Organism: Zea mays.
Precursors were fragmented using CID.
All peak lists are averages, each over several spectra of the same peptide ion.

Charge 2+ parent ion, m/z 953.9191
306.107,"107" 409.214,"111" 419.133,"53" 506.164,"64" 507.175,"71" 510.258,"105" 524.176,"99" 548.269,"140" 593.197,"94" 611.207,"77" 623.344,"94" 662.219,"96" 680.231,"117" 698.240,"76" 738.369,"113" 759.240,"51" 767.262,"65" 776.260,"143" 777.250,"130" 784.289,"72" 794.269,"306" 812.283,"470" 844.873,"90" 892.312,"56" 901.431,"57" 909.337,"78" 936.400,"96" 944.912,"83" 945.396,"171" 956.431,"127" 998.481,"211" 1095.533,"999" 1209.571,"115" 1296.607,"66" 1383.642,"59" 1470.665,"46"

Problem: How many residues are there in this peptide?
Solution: Residue count: 17.

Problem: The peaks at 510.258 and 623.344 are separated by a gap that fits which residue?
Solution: The residue mass of leucine or isoleucine (L/I) is 113.084, which matches the gap of 113.086.

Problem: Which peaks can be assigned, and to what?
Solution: 409.214 = y(3); 510.258 = y(4); 623.344 = y(5); 738.369 = y(6); 901.431 = y(7); 998.481 = y(8); 1095.533 = y(9); 548.269 = y(9)++; 1209.571 = y(10); 1296.607 = y(11); 1383.642 = y(12); 1470.665 = y(13); 844.873 = y(15)++; 306.107 = b(3); 524.176 = b(5); 611.207 = b(6); 698.240 = b(7); 812.283 = b(8); 909.337 = b(9); 419.133 = b(4)-H2O; 506.164 = b(5)-H2O; 593.197 = b(6)-H2O; 680.231 = b(7)-H2O; 794.269 = b(8)-H2O; 892.312 = b(9)-NH3; 784.289 = a(8); 945.396 = precursor-NH3++

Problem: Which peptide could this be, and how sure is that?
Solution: SMSMSSSNPPYDLTSFR, 99%

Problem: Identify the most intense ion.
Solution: Assignment for m/z 1095.533: y(9), i.e. the last 9 residues (PPYDLTSFR), charge 1+.

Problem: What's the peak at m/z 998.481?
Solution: The annotation at m/z 998.481 is y(8), which stands for the last 8 residues (PYDLTSFR), charge 1+.